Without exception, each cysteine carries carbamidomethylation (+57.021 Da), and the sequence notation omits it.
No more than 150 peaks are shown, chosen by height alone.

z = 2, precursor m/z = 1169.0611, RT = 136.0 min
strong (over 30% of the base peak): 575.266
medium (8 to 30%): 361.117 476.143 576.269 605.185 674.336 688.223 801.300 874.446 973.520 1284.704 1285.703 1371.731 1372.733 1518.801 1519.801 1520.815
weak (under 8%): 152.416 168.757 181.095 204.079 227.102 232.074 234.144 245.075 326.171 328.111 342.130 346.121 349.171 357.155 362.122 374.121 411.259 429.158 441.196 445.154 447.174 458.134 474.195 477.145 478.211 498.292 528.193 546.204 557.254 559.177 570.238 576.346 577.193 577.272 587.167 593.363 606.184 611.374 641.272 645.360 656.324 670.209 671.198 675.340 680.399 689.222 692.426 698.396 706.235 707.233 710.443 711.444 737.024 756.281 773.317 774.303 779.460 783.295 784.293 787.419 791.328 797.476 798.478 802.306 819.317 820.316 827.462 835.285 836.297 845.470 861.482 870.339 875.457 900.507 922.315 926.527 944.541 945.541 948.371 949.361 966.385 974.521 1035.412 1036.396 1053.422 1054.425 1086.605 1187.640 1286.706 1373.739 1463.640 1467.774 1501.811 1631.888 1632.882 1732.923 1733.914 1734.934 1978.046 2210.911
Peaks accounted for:
234.144,y2 +SK
349.171,y3 +D
478.211,y4 +E
575.266,y5 +P
674.336,y6 +V
787.419,y7 +L
874.446,y8 +S
973.520,y9 +V
1086.605,y10 +I
1187.640,y11 +T
1284.704,y12 +P
1371.731,y13 +S
1518.801,y14 +F
1631.888,y15 +I
1732.923,y16 +T
232.074,b2 +CA
361.117,b3 +E
476.143,b4 +D
605.185,b5 +E
706.235,b6 +T
819.317,b7 +I
966.385,b8 +F
1053.422,b9 +S
557.254,y5-H2O
656.324,y6-H2O
458.134,b4-H2O
688.223,b6-H2O
801.300,b7-H2O
948.371,b8-H2O
1035.412,b9-H2O
204.079,a2
577.193,a5
227.102,internal PE
245.075,internal ED
326.171,internal VPE
328.111,internal DET-H2O
342.130,internal PED
346.121,internal DET
374.121,internal EDE
411.259,internal PTIV
429.158,internal PEDS
441.196,internal VPED
445.154,internal AEDE
498.292,internal PTIVS
611.374,internal PTIVSL
362.122,b3 M+1
477.145,b4 M+1
576.269,y5 M+1
577.272,y5 M+2
606.184,b5 M+1
675.340,y6 M+1
689.222,b6-H2O M+1
707.233,b6 M+1
802.306,b7-H2O M+1
820.316,b7 M+1
875.457,y8 M+1
974.521,y9 M+1
1054.425,b9 M+1
1285.703,y12 M+1
1286.706,y12 M+2
1372.733,y13 M+1
1373.739,y13 M+2
1519.801,y14 M+1
1520.815,y14 M+2
1632.882,y15 M+1
1733.914,y16 M+1
Peptide candidates:
  CAEDETIFSPTIVSLVPEDSK | high
Elemental formula: C101H161N23O38S | Cleavages seen: 18 of 20 | Protein match: Aldehyde dehydrogenase (aldH1, O66573) | Stretches of unproven order: C1-A2, S20-K21

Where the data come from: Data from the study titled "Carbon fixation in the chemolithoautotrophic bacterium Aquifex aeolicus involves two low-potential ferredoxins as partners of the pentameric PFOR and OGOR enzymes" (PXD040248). The biological source of the sample is Aquifex aeolicus. Recorded for this sample: strain: VF5; material: cells; medium: SME mineral medium with H2/CO2 and thiosulfate; time: late exponential phase; extract: soluble fraction. Proteins were subjected to digestion with trypsin. Tandem mass spectra were obtained on Q Exactive by means of HCD fragmentation.